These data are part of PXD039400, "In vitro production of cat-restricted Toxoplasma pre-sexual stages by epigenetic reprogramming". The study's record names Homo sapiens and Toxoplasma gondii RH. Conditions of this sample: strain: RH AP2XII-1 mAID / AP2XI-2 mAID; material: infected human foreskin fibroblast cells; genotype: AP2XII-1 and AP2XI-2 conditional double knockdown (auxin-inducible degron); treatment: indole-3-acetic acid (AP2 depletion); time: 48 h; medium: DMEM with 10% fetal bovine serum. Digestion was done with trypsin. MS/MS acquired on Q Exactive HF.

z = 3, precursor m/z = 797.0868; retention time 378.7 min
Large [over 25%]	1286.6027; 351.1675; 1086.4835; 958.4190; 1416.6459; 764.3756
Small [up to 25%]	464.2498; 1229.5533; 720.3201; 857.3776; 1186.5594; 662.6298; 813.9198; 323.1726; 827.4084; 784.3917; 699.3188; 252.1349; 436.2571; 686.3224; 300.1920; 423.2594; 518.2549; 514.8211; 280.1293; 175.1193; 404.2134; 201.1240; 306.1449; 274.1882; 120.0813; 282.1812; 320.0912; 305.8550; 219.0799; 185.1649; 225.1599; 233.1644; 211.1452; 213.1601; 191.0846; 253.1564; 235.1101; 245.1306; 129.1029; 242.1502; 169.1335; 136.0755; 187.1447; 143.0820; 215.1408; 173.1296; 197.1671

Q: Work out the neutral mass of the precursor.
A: 2388.239 Da, obtained as 3 × (m/z − 1.00728).

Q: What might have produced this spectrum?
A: [Gln->pyro-Glu]-QPAALVSLVLQTVQTHSDDEVR
Conf.: high, 99%

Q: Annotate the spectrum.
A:
| m/z | ion |
|---|---|
| 175.12 | y1 |
| 274.19 | y2 |
| 518.25 | y4 |
| 720.32 | y6 |
| 857.38 | y7 |
| 958.42 | y8 |
| 1086.48 | y9 |
| 1286.60 | y11 |
| 764.38 | y13^2+ |
| 280.13 | b3 |
| 351.17 | b4 |
| 464.25 | b5 |
| 699.32 | y12-NH3^2+ |
| 191.08 | b2-H2O |
| 252.13 | a3 |
| 323.17 | a4 |
| 436.26 | a5 |
| 143.08 | internal AA |
| 173.13 | internal SL-CO |
| 185.16 | internal LV-CO |
| 201.12 | internal SL |
| 213.16 | internal LV |
| 242.15 | internal LQ |
| 282.18 | internal LVS-H2O |
| 300.19 | internal LVS |

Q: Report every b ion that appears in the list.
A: b3, b4 and b5.

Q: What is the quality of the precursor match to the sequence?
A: The m/z should be 797.0834 in theory, so the error is +4.2 ppm.

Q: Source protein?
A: HEAT repeat-containing protein (BN1205_026320, B6KJ39, Toxoplasma gondii), residues 35 to 56.